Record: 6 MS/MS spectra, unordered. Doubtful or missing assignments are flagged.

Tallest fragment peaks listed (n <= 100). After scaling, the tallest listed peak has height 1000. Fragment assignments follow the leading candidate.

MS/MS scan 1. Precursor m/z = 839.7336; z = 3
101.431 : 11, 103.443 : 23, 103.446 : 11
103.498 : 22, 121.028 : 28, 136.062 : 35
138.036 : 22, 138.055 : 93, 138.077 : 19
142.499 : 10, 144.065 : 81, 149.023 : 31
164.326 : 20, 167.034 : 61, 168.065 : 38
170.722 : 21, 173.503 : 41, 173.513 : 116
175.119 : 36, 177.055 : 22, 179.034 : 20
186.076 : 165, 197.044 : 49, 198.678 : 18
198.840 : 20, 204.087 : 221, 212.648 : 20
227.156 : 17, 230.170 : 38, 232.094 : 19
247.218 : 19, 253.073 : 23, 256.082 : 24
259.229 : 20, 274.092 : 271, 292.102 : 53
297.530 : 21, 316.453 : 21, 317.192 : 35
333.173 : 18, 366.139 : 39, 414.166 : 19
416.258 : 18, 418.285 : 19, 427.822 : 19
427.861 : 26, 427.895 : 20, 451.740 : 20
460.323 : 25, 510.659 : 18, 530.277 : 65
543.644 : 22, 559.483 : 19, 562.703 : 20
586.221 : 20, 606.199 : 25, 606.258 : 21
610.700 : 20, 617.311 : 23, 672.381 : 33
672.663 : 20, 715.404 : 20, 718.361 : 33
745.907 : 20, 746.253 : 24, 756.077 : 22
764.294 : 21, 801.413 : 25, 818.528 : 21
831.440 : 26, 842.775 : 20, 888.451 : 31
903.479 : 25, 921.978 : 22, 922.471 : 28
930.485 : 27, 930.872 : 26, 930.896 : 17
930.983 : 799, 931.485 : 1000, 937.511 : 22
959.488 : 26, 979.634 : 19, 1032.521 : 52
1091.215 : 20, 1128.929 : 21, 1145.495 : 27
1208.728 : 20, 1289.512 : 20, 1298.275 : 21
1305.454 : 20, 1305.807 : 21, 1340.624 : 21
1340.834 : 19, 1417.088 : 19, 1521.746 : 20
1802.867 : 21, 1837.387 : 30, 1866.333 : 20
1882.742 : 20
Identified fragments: 175.119 is y1 +R | 317.192 is y3 +AA | 416.258 is y4 +V | 672.381 is y6 +QQ | 801.413 is y7 +E | 888.451 is y8 +S | 959.488 is y9 +A | 530.277 is b3 +[+229.1629]-GQD | 617.311 is b4 +S | 718.361 is b5 +T | 831.440 is b6 +I | 138.055 is oxonium HexNAc fragment | 144.065 is oxonium HexNAc fragment | 168.065 is oxonium HexNAc-2H2O | 186.076 is oxonium HexNAc-H2O | 204.087 is oxonium HexNAc | 274.092 is oxonium NeuAc-H2O | 292.102 is oxonium NeuAc | 366.139 is oxonium HexHexNAc | 930.983 is Y0²⁺ | 1032.521 is Y1²⁺ | 230.170 is tag ion | 931.485 is Y0²⁺ 13C
Plausible peptides:
* [+229.1629]-GQDSTIAASEQQVAAR and O-linked sugar of composition HexNAc1Hex1NeuAc1 (+656.228 Da), position not fixed by the fragments (good, 90%)
Measured neutral mass: 2516.179 Da

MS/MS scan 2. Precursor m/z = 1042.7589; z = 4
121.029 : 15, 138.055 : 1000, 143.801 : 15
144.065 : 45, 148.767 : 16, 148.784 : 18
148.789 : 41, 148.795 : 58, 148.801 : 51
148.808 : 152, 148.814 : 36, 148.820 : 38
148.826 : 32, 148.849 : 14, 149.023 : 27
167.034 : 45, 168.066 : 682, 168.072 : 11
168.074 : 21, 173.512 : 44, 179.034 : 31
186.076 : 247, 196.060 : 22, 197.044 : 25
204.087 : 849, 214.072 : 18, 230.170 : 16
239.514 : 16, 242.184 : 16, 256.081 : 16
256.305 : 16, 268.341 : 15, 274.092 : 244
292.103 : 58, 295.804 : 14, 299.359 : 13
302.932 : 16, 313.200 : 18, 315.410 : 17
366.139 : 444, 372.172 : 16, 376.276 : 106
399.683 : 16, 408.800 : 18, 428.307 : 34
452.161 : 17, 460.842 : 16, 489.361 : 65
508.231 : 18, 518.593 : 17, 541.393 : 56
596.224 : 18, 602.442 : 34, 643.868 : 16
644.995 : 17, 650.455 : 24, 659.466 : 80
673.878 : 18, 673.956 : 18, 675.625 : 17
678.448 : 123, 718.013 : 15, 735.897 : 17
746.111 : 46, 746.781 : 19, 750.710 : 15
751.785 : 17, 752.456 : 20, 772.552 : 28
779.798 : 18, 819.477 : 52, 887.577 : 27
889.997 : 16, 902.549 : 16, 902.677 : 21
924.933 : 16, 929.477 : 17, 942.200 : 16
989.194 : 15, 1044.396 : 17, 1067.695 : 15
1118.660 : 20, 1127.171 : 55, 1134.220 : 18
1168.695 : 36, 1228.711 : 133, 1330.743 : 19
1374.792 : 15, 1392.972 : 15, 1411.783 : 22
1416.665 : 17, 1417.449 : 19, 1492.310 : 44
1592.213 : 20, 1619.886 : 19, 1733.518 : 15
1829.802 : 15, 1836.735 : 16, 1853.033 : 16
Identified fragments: 376.276 is y1 +K[+229.1629] | 489.361 is y2 +I | 602.442 is y3 +L | 659.466 is y4 +G | 772.552 is y5 +I | 887.577 is y6 +D | 428.307 is b2 +[+229.1629]-VV | 541.393 is b3 +L | 678.448 is b4 +H | 650.455 is a4 | 138.055 is oxonium HexNAc fragment | 144.065 is oxonium HexNAc fragment | 168.066 is oxonium HexNAc-2H2O | 186.076 is oxonium HexNAc-H2O | 204.087 is oxonium HexNAc | 274.092 is oxonium NeuAc-H2O | 292.103 is oxonium NeuAc | 366.139 is oxonium HexHexNAc | 751.785 is Y0³⁺ | 819.477 is Y1³⁺ | 1127.171 is Y0²⁺ | 1228.711 is Y1²⁺ | 1492.310 is Y4²⁺ | 230.170 is tag ion
Plausible peptides:
* [+229.1629]-VVLHPN[+1913.6770]YSQVDIGLIK[+229.1629] picked at isotope +1 (good, 90%)
Modified residues: a TMT 6/10/11-plex tag on the N-terminus, an N-glycan of composition HexNAc4Hex5NeuAc1 on N6 and a TMT 6/10/11-plex tag on K16
Calculated mass: 4166.0069 Da
Measured neutral mass: 4167.006 Da (M+1 peak)
Order taken from the database: V1-V2, P5-V10

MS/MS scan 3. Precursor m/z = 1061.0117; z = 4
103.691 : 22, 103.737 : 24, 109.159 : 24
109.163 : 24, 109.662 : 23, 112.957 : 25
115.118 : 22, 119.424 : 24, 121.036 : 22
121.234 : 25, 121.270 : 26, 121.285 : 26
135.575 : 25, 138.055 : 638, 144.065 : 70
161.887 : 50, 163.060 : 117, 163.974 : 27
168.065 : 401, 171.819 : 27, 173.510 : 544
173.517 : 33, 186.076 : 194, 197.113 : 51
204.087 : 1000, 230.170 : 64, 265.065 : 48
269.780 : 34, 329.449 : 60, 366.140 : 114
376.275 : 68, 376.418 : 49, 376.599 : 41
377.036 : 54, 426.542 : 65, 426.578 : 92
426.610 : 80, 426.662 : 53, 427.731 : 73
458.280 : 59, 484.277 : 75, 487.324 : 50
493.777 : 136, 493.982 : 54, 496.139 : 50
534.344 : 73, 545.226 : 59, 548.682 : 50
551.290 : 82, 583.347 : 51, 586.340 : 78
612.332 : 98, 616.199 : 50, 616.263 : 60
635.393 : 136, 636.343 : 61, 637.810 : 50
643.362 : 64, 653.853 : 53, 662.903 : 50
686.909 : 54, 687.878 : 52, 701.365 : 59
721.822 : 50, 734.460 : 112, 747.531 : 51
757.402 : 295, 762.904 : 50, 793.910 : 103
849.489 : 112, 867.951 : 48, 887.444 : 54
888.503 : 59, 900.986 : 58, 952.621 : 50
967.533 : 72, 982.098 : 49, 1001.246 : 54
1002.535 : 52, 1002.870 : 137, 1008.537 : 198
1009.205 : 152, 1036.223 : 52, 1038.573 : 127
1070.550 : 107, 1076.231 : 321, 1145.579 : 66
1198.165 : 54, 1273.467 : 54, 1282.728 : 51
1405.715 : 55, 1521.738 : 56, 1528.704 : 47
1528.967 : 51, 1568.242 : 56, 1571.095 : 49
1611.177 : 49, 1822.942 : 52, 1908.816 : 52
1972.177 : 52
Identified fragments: 376.275 is y1 +K[+229.1629] | 534.344 is y3 +SA | 635.393 is y4 +T | 734.460 is y5 +V | 849.489 is y6 +D | 493.777 is y7²⁺ +H | 551.290 is y8²⁺ +D | 636.343 is y10²⁺ +GI | 793.910 is y13²⁺ +SVE | 900.986 is y15²⁺ +TI | 458.280 is b2 +[+229.1629]-DL | 586.340 is b3 +Q | 643.362 is b4 +G | 757.402 is b5 +N | 967.533 is b7 +PI | 1038.573 is b8 +A | 1145.579 is b20²⁺ | 138.055 is oxonium HexNAc fragment | 144.065 is oxonium HexNAc fragment | 168.065 is oxonium HexNAc-2H2O | 186.076 is oxonium HexNAc-H2O | 204.087 is oxonium HexNAc | 366.140 is oxonium HexHexNAc | 1008.537 is Y0³⁺ | 1076.231 is Y1³⁺ | 230.170 is tag ion
Plausible peptides:
* [+229.1629]-DLQGNPIAN[+1216.4229]ATISVEGIDHDVTSAK[+229.1629] picked at isotope +1 (good, 90%)
Modified residues: a TMT 6/10/11-plex tag on the N-terminus, an N-glycan of composition HexNAc2Hex5 on N9 and a TMT 6/10/11-plex tag on K25
Calculated mass: 4239.0206 Da
Measured neutral mass: 4240.018 Da (M+1 peak)
Order taken from the database: D1-L2, P6-I7, N9-A10, T11-I12, S13-E15, G16-I17, S23-A24

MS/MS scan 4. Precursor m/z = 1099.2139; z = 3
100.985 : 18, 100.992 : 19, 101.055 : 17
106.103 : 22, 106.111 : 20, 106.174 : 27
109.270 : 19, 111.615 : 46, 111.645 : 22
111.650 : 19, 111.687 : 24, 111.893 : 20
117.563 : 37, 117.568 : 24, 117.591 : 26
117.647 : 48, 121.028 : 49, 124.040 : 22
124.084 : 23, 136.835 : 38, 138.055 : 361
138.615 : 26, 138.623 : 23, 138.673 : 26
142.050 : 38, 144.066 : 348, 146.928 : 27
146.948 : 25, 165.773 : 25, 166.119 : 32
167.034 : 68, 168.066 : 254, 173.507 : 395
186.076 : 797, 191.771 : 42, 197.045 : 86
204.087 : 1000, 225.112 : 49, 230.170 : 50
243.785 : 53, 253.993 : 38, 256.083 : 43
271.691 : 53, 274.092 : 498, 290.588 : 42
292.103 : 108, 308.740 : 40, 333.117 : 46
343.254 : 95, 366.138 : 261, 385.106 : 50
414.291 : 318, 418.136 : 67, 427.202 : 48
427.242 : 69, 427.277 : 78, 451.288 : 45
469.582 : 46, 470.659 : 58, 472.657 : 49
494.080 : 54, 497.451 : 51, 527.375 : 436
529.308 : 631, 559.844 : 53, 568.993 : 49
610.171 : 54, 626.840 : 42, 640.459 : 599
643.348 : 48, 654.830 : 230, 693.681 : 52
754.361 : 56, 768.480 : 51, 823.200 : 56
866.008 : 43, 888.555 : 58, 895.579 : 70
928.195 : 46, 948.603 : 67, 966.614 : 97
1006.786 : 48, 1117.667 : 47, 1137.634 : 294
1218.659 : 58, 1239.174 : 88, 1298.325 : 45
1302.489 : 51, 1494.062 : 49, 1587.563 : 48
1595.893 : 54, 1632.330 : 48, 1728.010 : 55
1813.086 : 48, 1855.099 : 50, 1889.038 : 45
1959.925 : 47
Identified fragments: none
Plausible peptides: no confident match
Measured neutral mass: 3294.620 Da

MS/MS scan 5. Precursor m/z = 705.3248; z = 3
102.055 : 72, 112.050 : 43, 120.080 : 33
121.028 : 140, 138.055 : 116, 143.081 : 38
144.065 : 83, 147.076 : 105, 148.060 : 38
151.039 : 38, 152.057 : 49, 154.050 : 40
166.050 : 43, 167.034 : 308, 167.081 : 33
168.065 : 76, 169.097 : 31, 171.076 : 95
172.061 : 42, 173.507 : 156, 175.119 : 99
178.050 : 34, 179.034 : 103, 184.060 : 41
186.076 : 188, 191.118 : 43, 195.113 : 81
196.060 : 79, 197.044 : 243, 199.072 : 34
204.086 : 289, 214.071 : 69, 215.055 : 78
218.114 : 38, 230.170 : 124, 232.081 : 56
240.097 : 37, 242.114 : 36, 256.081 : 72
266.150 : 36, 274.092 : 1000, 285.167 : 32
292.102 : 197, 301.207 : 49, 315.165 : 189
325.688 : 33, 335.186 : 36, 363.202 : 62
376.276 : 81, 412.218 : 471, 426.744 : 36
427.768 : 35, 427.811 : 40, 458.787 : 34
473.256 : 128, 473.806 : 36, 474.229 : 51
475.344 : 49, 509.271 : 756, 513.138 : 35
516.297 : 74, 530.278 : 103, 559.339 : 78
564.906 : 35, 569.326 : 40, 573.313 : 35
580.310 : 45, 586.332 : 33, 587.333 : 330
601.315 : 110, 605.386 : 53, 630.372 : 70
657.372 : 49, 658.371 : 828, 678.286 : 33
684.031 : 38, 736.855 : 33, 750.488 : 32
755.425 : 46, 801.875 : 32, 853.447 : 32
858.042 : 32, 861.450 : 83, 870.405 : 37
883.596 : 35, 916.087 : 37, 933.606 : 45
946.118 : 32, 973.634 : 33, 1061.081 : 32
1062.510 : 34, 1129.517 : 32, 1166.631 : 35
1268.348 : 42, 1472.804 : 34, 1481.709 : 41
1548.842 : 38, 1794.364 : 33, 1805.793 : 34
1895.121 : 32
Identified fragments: 147.076 is y1 +Q | 218.114 is y2 +A | 315.165 is y3 +P | 412.218 is y4 +P | 509.271 is y5 +P | 580.310 is y6 +A | 301.207 is b1 +[+229.1629]-A | 516.297 is b4 +AGS | 587.333 is b5 +A | 658.371 is b6 +A | 755.425 is b7 +P | 569.326 is b5-H2O | 559.339 is a5 | 630.372 is a6 | 138.055 is oxonium HexNAc fragment | 144.065 is oxonium HexNAc fragment | 168.065 is oxonium HexNAc-2H2O | 186.076 is oxonium HexNAc-H2O | 204.086 is oxonium HexNAc | 274.092 is oxonium NeuAc-H2O | 292.102 is oxonium NeuAc | 1166.631 is Y0 | 143.081 is internal AA | 169.097 is internal AP | 195.113 is internal PP | 266.150 is internal APP | 363.202 is internal APPP | 230.170 is tag ion
Plausible peptides:
* [+229.1629]-AAGS[+947.3230]AAPPPAQ (good, 90%)
Modified residues: a TMT 6/10/11-plex tag on the N-terminus and O-linked sugar of composition HexNAc1Hex1NeuAc2 on S4
Calculated mass: 2112.9525 Da
Error: +0.1 ppm
Measured neutral mass: 2112.953 Da
Order taken from the database: A2-S4

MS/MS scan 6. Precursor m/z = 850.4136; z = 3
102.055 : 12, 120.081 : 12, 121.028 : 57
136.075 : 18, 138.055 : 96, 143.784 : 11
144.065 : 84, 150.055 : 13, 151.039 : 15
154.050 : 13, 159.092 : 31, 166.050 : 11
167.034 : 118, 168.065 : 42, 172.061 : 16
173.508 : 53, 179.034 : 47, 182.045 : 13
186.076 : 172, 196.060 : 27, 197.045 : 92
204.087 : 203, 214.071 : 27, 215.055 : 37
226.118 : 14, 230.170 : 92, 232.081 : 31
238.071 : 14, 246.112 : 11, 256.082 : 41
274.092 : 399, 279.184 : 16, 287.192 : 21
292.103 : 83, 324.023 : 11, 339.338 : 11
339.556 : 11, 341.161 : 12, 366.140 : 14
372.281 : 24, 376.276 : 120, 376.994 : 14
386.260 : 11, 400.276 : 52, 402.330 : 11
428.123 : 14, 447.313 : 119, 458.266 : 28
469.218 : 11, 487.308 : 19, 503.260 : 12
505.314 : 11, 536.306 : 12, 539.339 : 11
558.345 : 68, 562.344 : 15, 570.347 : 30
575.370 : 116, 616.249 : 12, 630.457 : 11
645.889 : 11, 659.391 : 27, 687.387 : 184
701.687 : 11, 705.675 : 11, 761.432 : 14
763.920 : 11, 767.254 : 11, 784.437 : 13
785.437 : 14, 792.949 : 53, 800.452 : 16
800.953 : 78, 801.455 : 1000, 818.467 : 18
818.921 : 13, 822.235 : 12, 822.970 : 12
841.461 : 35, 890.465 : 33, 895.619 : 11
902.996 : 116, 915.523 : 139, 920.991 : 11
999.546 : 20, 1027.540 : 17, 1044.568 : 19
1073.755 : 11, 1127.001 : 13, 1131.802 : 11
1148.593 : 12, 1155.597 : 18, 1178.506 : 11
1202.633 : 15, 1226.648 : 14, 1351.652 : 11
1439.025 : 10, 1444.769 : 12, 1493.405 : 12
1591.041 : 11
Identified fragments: 376.276 is y1 +K[+229.1629] | 447.313 is y2 +A | 575.370 is y3 +Q | 818.467 is y5 +GW | 915.523 is y6 +P | 458.266 is y6²⁺ | 1044.568 is y7 +E | 1202.633 is y9 +SA | 287.192 is b1 +[+229.1629]-G | 400.276 is b2 +L | 487.308 is b3 +S | 558.345 is b4 +A | 687.387 is b5 +E | 784.437 is b6 +P | 841.461 is b7 +G | 1027.540 is b8 +W | 1155.597 is b9 +Q | 372.281 is a2 | 659.391 is a5 | 999.546 is a8 | 138.055 is oxonium HexNAc fragment | 144.065 is oxonium HexNAc fragment | 168.065 is oxonium HexNAc-2H2O | 186.076 is oxonium HexNAc-H2O | 204.087 is oxonium HexNAc | 274.092 is oxonium NeuAc-H2O | 292.103 is oxonium NeuAc | 366.140 is oxonium HexHexNAc | 902.996 is Y1²⁺ | 341.161 is internal PGW | 469.218 is internal PGWQ | 102.055 is imm(E) | 159.092 is imm(W) | 230.170 is tag ion
Plausible peptides:
* [+229.1629]-GLS[+947.3230]AEPGWQAK[+229.1629] (good, 90%)
Modified residues: a TMT 6/10/11-plex tag on the N-terminus, O-linked sugar of composition HexNAc1Hex1NeuAc2 on S3 and a TMT 6/10/11-plex tag on K11
Calculated mass: 2548.2209 Da
Error: -0.8 ppm
Measured neutral mass: 2548.219 Da
Order taken from the database: none

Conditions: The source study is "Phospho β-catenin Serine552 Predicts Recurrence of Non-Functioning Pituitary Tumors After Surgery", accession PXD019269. Organism: Homo sapiens. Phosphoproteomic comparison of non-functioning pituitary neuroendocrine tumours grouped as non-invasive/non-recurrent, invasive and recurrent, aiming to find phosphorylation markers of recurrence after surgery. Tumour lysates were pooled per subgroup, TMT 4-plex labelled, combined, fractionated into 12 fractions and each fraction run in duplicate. SDS lysis of frozen tumour tissue, pooling per subgroup, trypsin digestion, TMT 4-plex labelling, basic pH RP fractionation into 12 fractions, TiO2 phosphopeptide enrichment; nanoLC-MS/MS on Orbitrap Fusion/Velos, HCD, data-dependent. The sample was digested using trypsin. Frag. method: HCD.